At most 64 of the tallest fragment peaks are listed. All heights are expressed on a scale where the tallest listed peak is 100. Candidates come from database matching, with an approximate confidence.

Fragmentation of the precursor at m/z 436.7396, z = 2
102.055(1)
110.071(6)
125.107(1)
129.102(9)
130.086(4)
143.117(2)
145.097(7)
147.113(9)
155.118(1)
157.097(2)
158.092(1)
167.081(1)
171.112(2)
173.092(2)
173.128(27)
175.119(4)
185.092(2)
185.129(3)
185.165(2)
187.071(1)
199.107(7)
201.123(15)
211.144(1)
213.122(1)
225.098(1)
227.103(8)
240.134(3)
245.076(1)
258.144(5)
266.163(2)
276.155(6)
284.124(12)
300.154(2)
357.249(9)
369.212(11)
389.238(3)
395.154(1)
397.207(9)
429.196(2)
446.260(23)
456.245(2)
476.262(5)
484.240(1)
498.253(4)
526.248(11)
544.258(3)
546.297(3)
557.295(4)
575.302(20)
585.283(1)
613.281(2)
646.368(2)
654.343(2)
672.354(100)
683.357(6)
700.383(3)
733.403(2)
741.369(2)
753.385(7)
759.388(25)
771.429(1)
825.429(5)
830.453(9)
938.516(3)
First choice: ISPEGLEK (confidence 0.99)
Modifications: none | Formula: C38H65N9O14 | Theoretical neutral mass: 871.4651 Da | Bonds covered: 7 of 7 | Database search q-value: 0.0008 | Observed mass: 871.465 Da
Annotated peaks:
147.113 y1
276.155 y2
389.238 y3
446.260 y4
575.302 y5
672.354 y6
759.388 y7
201.123 b2
484.240 b5
129.102 y1-H2O
130.086 y1-NH3
258.144 y2-H2O
557.295 y5-H2O
654.343 y6-H2O
741.369 y7-H2O
173.128 a2
456.245 a5
143.117 internal-GL-CO
157.097 internal-SP-CO
167.081 internal-SP-H2O
171.112 internal-GL
185.092 internal-SP
187.071 internal-EG
199.107 internal-PE-CO
227.103 internal-PE
284.124 internal-PEG
300.154 internal-EGL
397.207 internal-PEGL
429.196 internal-EGLE
526.248 internal-PEGLE
102.055 imm. E

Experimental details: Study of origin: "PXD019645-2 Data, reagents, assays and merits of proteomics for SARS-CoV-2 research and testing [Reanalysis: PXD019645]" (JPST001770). Protein cleavage by trypsin. For these measurements the instrument was Orbitrap Fusion Lumos.